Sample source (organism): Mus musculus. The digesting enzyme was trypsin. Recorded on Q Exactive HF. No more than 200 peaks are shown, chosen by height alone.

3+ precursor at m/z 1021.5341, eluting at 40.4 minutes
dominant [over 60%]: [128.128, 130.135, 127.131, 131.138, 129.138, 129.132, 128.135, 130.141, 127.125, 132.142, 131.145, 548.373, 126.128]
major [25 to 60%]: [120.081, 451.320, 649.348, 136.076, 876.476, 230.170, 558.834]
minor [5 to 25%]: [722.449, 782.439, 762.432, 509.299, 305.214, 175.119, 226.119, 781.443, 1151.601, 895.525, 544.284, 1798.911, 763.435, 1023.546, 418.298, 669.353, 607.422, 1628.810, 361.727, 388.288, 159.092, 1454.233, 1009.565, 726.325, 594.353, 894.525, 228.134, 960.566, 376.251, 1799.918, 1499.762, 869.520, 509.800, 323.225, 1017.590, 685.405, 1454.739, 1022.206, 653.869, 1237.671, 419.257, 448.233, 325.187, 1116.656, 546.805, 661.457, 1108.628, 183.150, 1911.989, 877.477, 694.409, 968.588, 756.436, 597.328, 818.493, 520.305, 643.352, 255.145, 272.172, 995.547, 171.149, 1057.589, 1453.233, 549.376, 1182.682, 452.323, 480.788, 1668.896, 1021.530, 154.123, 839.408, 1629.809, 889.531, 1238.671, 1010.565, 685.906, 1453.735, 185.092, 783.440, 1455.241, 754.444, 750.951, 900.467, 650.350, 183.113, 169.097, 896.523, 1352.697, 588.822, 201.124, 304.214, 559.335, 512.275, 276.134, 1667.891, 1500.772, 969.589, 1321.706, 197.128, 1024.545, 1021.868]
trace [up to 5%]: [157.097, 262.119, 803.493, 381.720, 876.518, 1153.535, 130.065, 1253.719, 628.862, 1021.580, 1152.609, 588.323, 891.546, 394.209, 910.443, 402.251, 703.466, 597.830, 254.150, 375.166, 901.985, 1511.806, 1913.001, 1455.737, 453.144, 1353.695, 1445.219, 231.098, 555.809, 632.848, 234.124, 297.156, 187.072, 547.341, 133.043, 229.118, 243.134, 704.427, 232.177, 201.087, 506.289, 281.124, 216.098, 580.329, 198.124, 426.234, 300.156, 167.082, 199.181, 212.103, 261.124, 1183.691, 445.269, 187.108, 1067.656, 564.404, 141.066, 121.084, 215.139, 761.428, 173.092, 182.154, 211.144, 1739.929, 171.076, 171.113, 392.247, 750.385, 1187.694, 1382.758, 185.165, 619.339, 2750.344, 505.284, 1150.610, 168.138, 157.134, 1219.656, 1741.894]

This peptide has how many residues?
The peptide has 21 residues.

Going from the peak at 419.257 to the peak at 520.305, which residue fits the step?
The residue mass of threonine (T) is 101.048, which matches the gap of 101.048.

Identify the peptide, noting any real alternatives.
[+304.2071]-NTEINFQLGIEFDEVTADDRK[+304.2071]
Estimated confidence: 99%

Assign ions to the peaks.
451.320 y1, 607.422 y2, 304.214 y2++, 722.449 y3, 361.727 y3++, 1009.565 y6, 505.284 y6++, 1108.628 y7, 1237.671 y8, 619.339 y8++, 1352.697 y9, 1499.762 y10, 750.385 y10++, 1628.810 y11, 1741.894 y12, 1798.911 y13, 1911.989 y14, 419.257 b1, 520.305 b2, 649.348 b3, 762.432 b4, 876.476 b5, 1023.546 b6, 1151.601 b7, 1321.706 b9, 1219.656 y8-H2O, 995.547 a6, 1021.530 prec+++, 300.156 internal GIE, 120.081 immonium F, 305.214 whole tag, 126.128 tag reporter, 127.125 tag reporter, 127.131 tag reporter, 128.128 tag reporter, 128.135 tag reporter, 129.132 tag reporter, 129.138 tag reporter, 130.135 tag reporter, 130.141 tag reporter, 131.138 tag reporter, 131.145 tag reporter, 132.142 tag reporter, 121.084 immonium F M+1, 452.323 y1 M+1, 650.350 b3 M+1, 763.435 b4 M+1, 877.477 b5 M+1, 1010.565 y6 M+1, 1021.868 prec+++ M+1, 1022.206 prec+++ M+2, 1024.545 b6 M+1, 1152.609 b7 M+1, 1238.671 y8 M+1, 1353.695 y9 M+1, 1500.772 y10 M+1, 1629.809 y11 M+1, 1799.918 y13 M+1, 1913.001 y14 M+1
Further peaks fit a co-eluting peptide: [+304.2071]-TALLDAAGVASLLTTAEAVVTEIPK[+304.2071] [z=3] - 548.373 y2, 661.457 y3, 703.466 b4, 818.493 b5, 889.531 b6, 891.546 y5, 960.566 b7, 1017.590 b8, 1116.656 b9, 1187.694 b10